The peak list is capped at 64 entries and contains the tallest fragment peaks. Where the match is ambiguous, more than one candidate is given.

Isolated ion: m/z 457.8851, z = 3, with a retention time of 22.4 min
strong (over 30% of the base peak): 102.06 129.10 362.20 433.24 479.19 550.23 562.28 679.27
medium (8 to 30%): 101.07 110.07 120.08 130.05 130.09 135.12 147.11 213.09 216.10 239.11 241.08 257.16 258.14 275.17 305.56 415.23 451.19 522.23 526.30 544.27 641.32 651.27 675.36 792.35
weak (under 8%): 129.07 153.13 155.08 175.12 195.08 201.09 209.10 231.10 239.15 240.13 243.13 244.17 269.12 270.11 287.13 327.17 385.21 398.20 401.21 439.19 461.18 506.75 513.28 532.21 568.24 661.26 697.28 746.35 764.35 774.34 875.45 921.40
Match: EETHAELEASQK (99%)
Molecular formula: C56H90N16O24 | Calculated monoisotopic mass: 1370.6314 Da | Mass error: +1.5 ppm | Matched intensity: 76% | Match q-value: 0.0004 | Measured neutral mass: 1370.633 Da | Termini: one end was not made by the enzyme
Peaks accounted for: 679.27 [b6-H2O]; 102.06 [a1]; 129.10 [y1-H2O]; 433.24 [y4]; 550.23 [b5-H2O]; 479.19 [b4-H2O]; 362.20 [y3]; 562.28 [y5]; 544.27 [y5-H2O]; 110.07 [imm H]; 258.14 [y2-NH3]; 147.11 [y1]; 792.35 [b7-H2O]; 275.17 [y2]; 415.23 [y4-H2O]; 101.07 [imm Q]; 130.09 [y1-NH3]; 216.10 [internal SQ]; 239.11 [internal TH]; 241.08 [b2-H2O]; 675.36 [y6]; 257.16 [y2-H2O]; 269.12 [internal ASQ-H2O]; 243.13 [internal EL]; 921.40 [b8-H2O]; 439.19 [internal ETHA]; 287.13 [internal ASQ]; 231.10 [a2]; 506.75 [y9++]; 568.24 [b5]; 201.09 [internal AE]; 697.28 [b6]; 875.45 [y8]; 209.10 [internal HA]

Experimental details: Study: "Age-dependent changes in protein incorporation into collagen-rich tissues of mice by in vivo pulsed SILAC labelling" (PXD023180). The material is from Mus musculus. Recorded for this sample: treatment: pulsed SILAC heavy lysine diet. Digestion was done with trypsin. Fragmented by HCD.